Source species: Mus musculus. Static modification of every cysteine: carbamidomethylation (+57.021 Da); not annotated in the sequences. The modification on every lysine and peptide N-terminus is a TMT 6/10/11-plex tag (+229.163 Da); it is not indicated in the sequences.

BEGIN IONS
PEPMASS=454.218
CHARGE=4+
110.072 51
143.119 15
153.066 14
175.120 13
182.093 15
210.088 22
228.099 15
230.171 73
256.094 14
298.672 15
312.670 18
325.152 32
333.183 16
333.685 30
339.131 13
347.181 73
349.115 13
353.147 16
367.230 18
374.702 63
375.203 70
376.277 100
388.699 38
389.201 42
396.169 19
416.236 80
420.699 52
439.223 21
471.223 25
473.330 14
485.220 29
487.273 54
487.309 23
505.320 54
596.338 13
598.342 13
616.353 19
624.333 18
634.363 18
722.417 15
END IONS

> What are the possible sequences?
* ADAHS[Phospho]M[Oxidation]ELEEK (secure)

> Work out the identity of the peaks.
110.072 is imm. H | 230.171 is intact tag | 312.670 is b4++ | 347.181 is b5-H3PO4++ | 376.277 is y1 | 396.169 is b5++ | 416.236 is b2 | 420.699 is b6-H3PO4++ | 485.220 is b7-H3PO4++ | 487.273 is b3 | 487.309 is y2-H2O | 505.320 is y2 | 596.338 is a4 | 616.353 is y3-H2O | 624.333 is b4 | 634.363 is y3